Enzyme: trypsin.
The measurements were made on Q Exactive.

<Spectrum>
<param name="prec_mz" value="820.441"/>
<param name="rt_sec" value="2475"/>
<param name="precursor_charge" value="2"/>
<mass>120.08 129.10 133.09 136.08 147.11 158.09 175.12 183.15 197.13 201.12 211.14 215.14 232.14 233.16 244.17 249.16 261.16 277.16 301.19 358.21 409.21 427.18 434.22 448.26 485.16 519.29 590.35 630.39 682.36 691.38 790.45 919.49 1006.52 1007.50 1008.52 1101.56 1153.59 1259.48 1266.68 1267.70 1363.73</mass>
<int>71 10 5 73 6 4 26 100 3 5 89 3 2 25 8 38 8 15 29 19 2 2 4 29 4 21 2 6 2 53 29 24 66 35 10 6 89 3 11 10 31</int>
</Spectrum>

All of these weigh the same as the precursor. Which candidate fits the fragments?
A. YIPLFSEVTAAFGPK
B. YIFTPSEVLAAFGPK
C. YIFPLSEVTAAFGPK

A. How many b and y ions does each candidate match? 14 for A, 8 for B and 12 for C.

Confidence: 99%
Marked peaks: 147.11: y1 +K | 244.17: y2 +P | 301.19: y3 +G | 448.26: y4 +F | 519.29: y5 +A | 691.38: y7 +TA | 790.45: y8 +V | 919.49: y9 +E | 1006.52: y10 +S | 1153.59: y11 +F | 1266.68: y12 +L | 1363.73: y13 +P | 682.36: y13²⁺ | 277.16: b2 +YI | 129.10: y1-H2O | 249.16: a2 | 183.15: internal IP-CO | 201.12: internal VT | 211.14: internal IP | 233.16: internal LF-CO | 261.16: internal LF | 358.21: internal PLF | 120.08: immonium F | 136.08: immonium Y